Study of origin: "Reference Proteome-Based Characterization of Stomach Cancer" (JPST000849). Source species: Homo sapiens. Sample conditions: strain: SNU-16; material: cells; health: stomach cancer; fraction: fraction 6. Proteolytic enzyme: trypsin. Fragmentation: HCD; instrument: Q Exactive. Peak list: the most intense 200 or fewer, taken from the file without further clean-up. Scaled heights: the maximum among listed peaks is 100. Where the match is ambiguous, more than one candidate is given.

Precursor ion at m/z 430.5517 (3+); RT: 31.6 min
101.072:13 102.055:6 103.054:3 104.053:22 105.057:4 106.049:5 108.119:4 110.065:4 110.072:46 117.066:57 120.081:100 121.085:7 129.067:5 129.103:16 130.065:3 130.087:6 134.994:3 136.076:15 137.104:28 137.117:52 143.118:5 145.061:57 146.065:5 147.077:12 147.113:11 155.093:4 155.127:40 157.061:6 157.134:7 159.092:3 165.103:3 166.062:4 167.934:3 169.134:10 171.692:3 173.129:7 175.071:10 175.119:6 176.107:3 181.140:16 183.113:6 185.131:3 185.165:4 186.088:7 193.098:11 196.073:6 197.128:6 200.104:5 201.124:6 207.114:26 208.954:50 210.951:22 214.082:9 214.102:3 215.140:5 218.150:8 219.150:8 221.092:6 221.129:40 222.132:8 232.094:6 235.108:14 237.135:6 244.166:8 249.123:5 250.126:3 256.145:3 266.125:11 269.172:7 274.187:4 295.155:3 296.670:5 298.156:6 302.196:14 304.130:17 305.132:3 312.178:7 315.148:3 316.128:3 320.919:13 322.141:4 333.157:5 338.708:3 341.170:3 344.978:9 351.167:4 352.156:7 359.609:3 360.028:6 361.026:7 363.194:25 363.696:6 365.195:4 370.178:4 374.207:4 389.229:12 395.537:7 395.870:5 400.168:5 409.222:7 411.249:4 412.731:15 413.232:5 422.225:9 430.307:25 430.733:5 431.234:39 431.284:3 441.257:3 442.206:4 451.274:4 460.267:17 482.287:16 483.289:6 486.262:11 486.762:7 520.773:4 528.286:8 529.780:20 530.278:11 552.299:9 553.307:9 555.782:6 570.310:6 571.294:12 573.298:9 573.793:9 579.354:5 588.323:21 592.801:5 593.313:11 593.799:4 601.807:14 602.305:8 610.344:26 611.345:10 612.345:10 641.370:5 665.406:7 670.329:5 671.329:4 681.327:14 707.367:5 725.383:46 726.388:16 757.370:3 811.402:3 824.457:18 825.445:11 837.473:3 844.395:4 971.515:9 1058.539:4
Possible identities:
1. SGSSFVHQASFK[+8.0142], 0.99
Formula: C51[13C]6H84N14[15N]2O18; Error: +3.2 ppm; Matched intensity: 50%; Bonds covered: 11 of 11; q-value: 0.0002; From protein: E3 SUMO-protein ligase RanBP2 (RANBP2, P49792); Location: 1447-1458; Taxon: Homo sapiens; Precursor neutral mass: 1288.633 Da; Order taken from the database: none
Annotated peaks:
101.072 → immonium Q
110.072 → immonium H
117.066 → a2
120.081 → immonium F
121.085 → immonium F isotope
137.117 → y1-18
145.061 → b2
146.065 → b2 isotope
147.077 → internal-SS-28
155.127 → y1
157.061 → internal-SS-18
175.071 → internal-SS
200.104 → internal-QA
207.114 → internal-SF-28
214.082 → b3-18
232.094 → b3
235.108 → internal-SF
237.135 → internal-VH
266.125 → internal-HQ
302.196 → y2
304.130 → internal-SSF-18
305.132 → internal-SSF-18 isotope
322.141 → internal-SSF
363.194 → y6^2
363.696 → y6^2 isotope
365.195 → internal-VHQ
389.229 → y3
412.731 → y7^2
413.232 → y7^2 isotope
442.206 → b9-18^2
460.267 → y4
486.262 → y8^2
486.762 → y8^2 isotope
520.773 → y9-18^2
529.780 → y9^2
530.278 → y9^2 isotope
570.310 → y5-18
571.294 → y5-17
573.298 → y10^2
588.323 → y5
592.801 → y11-18^2
601.807 → y11^2
602.305 → y11^2 isotope
707.367 → y6-18
725.383 → y6
726.388 → y6 isotope
824.457 → y7
971.515 → y8